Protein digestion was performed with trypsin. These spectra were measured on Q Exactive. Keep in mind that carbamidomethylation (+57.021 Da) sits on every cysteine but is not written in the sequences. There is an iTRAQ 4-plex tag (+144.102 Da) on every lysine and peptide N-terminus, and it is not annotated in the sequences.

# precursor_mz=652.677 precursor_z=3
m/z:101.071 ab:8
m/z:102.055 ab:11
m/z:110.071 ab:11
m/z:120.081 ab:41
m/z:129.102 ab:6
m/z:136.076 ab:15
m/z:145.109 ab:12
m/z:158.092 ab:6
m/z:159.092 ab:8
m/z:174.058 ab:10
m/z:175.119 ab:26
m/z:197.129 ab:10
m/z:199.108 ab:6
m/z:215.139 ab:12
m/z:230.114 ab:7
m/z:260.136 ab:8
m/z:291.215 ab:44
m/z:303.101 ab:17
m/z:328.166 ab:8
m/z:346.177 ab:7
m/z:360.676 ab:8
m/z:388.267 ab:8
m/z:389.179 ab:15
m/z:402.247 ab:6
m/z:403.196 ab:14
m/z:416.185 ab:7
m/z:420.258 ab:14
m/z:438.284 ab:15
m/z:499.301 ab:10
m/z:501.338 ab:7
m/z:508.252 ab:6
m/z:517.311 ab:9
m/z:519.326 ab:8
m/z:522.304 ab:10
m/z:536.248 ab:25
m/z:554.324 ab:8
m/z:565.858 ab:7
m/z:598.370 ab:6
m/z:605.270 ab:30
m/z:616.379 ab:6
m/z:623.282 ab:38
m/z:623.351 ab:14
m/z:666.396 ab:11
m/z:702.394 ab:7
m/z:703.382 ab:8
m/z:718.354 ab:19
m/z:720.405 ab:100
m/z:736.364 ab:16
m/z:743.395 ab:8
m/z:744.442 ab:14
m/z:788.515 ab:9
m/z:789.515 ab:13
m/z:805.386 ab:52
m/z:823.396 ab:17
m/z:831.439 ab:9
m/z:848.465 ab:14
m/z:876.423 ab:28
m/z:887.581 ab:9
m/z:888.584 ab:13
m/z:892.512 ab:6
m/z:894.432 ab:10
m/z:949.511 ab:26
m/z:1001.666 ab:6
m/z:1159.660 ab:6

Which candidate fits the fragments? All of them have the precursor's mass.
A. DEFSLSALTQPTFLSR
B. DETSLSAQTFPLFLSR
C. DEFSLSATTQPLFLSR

Option: A; peptide: DEFSLSALTQPTFLSR.

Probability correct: 99%
Ion assignments:
  720.405 y6+
  805.386 b6-H2O+
  120.081 F immonium
  623.282 b4+
  605.270 b4-H2O+
  876.423 b7-H2O+
  175.119 y1+
  949.511 y8+
  536.248 b3+
  718.354 b5-H2O+
  823.396 b6+
  736.364 b5+
  389.179 b2+
  848.465 y7+
  623.351 y5+
  145.109 whole tag
  215.139 internal LT
  102.055 E immonium
  522.304 y4+
  197.129 internal LT-H2O
  894.432 b7+
  831.439 y7-NH3+
  260.136 b1+
  703.382 y6-NH3+
  328.166 internal PTF-H2O
  101.071 Q immonium
  230.114 internal TQ
  702.394 y6-H2O+
  346.177 internal PTF
  508.252 a3+
  199.108 internal PT
  158.092 y1-NH3+